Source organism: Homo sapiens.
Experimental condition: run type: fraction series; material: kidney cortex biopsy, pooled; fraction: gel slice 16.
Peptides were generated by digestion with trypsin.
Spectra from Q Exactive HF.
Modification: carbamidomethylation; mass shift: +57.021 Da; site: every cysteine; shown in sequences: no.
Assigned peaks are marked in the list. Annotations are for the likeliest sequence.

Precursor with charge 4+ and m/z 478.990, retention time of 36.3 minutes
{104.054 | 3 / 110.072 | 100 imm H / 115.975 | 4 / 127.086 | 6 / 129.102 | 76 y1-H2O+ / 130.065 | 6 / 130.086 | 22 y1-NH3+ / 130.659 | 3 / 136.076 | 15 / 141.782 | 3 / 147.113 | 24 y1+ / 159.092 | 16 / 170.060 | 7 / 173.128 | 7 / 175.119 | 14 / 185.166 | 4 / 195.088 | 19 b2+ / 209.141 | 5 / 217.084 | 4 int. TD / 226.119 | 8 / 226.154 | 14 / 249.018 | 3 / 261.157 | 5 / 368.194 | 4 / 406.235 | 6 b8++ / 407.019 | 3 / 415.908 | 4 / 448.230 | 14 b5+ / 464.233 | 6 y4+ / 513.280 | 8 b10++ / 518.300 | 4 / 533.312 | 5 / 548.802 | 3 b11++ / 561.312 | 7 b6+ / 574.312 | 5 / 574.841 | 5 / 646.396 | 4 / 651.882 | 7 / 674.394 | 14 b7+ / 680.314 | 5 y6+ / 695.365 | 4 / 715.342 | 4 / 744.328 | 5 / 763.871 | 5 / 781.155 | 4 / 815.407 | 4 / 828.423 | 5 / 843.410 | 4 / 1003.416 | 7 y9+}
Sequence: HGPVGLLHVDAHTDTTDK
Chance of being right: 90%
Mods: none
Elemental formula: C82H129N25O28
Theoretical neutral mass: 1911.9439 Da
Bonds covered: 11 of 17
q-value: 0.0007
Organism: Homo sapiens
Precursor neutral mass: 1911.931 Da